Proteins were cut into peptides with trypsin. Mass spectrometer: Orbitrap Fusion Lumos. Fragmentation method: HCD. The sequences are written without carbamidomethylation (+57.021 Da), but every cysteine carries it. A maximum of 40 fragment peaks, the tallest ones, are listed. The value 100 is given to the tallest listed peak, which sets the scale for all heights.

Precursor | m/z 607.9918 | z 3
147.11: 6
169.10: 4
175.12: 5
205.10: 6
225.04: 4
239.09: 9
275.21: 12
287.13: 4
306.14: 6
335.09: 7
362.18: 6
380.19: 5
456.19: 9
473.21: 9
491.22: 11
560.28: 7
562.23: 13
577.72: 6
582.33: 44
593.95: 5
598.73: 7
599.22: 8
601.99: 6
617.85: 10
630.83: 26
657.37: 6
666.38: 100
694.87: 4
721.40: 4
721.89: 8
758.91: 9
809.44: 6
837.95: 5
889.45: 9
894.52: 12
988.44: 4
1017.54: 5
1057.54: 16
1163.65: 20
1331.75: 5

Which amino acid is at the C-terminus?
Lysine (K).

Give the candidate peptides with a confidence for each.
FGTGQPAPTAPRPPGDKK
ID confidence: near certain, 99%

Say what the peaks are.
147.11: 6 y1
169.10: 4 internal PA
175.12: 5 ?
205.10: 6 b2
225.04: 4 ?
239.09: 9 ?
275.21: 12 y2
287.13: 4 internal TGQ
306.14: 6 b3
335.09: 7 ?
362.18: 6 ?
380.19: 5 ?
456.19: 9 ?
473.21: 9 b5-H2O
491.22: 11 b5
560.28: 7 ?
562.23: 13 ?
577.72: 6 ?
582.33: 44 y11++
593.95: 5 ?
598.73: 7 ?
599.22: 8 ?
601.99: 6 precursor-H2O+++
617.85: 10 y12++
630.83: 26 b13-H2O++
657.37: 6 y13-H2O++
666.38: 100 y13++
694.87: 4 ?
721.40: 4 y14-H2O++
721.89: 8 y14-NH3++
758.91: 9 y15++
809.44: 6 y16++
837.95: 5 y17++
889.45: 9 ?
894.52: 12 y8
988.44: 4 ?
1017.54: 5 ?
1057.54: 16 ?
1163.65: 20 y11
1331.75: 5 y13

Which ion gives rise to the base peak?
m/z 666.38, ion y13++, the last 13 residues (PAPTAPRPPGDKK), charge 2+.

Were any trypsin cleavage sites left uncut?
1, located after K17.